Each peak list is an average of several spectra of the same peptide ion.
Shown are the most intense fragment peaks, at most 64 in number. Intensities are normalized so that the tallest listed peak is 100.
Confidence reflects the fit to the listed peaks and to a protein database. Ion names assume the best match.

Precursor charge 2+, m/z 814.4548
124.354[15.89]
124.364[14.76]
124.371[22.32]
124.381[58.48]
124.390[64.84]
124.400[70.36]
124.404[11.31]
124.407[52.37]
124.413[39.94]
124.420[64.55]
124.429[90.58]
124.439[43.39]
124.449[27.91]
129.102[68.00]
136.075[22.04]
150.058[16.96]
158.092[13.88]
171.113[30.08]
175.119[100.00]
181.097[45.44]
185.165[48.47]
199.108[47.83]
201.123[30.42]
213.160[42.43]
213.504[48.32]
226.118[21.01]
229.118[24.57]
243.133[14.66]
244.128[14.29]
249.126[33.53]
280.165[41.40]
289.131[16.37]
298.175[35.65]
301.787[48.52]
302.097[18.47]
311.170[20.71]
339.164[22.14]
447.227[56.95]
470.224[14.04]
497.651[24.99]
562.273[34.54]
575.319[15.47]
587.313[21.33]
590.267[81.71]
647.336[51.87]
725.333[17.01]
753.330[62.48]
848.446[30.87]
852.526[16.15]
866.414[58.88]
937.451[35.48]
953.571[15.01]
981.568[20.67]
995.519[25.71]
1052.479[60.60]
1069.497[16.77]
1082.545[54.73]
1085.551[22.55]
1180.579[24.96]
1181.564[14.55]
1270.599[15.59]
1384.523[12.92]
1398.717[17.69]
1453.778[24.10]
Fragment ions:
- y1-NH3, 158.092
- y1, 175.119
- a2, 185.165
- b2, 213.160
- y2-NH3, 289.131
- y10^2, 587.313
- y5, 647.336
- b8, 852.526
- a9, 953.571
- b9, 981.568
- y9-NH3, 1085.551
- y12-NH3, 1398.717
- b13, 1453.778
Top hit: IVLEAGIREPMIMR [good]
Mods: none; Calculated monoisotopic mass: 1626.8950 Da; Matched intensity: 18%; Cleavages seen: 5 of 13; Protein match: Iron(III) enterobactin esterase (fes, P13039); Residues: 337-350

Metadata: Species sampled: Escherichia coli. MS2 fragmentation method: HCD.